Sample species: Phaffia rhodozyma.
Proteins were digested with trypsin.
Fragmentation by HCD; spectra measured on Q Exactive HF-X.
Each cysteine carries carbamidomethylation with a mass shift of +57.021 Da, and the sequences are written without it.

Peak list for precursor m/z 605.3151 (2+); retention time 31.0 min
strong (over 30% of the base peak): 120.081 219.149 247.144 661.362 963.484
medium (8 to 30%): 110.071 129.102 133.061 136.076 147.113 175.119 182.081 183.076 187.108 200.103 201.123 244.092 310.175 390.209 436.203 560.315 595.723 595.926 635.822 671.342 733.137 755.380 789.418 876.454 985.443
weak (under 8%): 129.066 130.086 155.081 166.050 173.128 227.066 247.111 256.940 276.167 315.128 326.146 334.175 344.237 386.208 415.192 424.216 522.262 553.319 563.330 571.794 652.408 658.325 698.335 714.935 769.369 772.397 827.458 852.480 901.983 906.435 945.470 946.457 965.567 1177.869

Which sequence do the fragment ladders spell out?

Converting the precursor at m/z 605.3151 (2+) to neutral mass gives 1208.616 Da.

Starting from water plus a proton (19.018), the y series reads from the C-terminus:
y1 175.119: +156.101 = R
y2 276.167: +101.048 = T
y3 390.209: +114.042 = N
y5 560.315: +170.106 = a gap (could be A + V, or G + L/I, in either order)
y6 661.362: +101.047 = T
y7 789.418: +128.056 = Q
y8 876.454: +87.036 = S
y9 963.484: +87.030 = S
Last y -> MH+ (whole peptide): 246.14 = a gap (could be F + V, in either order)

b-ion ladder, read starting at the N-terminus, from a single proton (1.007):
b2 247.144: +246.137 = a gap (could be F + V, in either order)
b3 334.175: +87.031 = S

That gives [gap 246.137]SSQT[gap 170.106]NTR; these steps do not settle the rest.

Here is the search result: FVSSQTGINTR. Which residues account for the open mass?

- FV: calculated 246.137, observed 246.137
- GI: calculated 170.106, observed 170.106
Total: 1208.615 Da calculated, 1208.616 Da from the precursor.

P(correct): 0.99
Peak labels: 175.119 -> y1 +R, 276.167 -> y2 +T, 390.209 -> y3 +N, 560.315 -> y5 +GI, 661.362 -> y6 +T, 789.418 -> y7 +Q, 876.454 -> y8 +S, 963.484 -> y9 +S, 247.144 -> b2 +FV, 334.175 -> b3 +S, 772.397 -> y7-NH3, 386.208 -> y7-H2O(2+), 945.470 -> y9-H2O, 946.457 -> y9-NH3, 219.149 -> a2, 187.108 -> internal-VS, 120.081 -> immonium F